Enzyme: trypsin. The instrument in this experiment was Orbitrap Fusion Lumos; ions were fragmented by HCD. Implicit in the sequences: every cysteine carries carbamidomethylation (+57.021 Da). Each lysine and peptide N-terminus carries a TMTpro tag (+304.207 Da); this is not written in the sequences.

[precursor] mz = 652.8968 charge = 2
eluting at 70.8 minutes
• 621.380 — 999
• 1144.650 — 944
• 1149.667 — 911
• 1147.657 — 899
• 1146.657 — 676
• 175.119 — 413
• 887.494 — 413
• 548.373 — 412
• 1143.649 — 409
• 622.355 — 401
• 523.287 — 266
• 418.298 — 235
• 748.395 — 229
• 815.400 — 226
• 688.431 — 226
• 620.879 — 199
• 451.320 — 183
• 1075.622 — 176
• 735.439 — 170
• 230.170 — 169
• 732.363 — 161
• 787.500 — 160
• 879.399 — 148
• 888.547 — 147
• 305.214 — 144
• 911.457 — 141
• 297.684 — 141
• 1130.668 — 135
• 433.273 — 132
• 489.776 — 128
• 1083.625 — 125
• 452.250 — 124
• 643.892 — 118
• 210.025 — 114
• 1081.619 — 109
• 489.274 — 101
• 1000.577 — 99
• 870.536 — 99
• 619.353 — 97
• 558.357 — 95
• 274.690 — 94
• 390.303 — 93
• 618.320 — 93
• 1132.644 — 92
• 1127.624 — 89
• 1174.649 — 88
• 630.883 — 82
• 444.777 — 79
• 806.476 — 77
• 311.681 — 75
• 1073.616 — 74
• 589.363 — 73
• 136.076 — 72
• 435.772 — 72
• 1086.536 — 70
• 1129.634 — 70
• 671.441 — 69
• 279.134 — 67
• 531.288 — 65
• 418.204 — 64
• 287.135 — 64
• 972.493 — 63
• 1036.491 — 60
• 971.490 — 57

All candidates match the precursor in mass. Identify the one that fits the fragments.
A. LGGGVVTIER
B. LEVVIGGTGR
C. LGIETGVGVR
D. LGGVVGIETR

Answer: A

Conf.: 99%
Peak assignments: y1 at 175.119, y2-NH3 at 287.135, cleaved tag at 305.214, a1 at 390.303, b1 at 418.298, b4 at 589.363, p-H2O++ at 643.892, b5 at 688.431, b6 at 787.500, b7-H2O at 870.536, y9 at 887.494, b7 at 888.547, b9 at 1130.668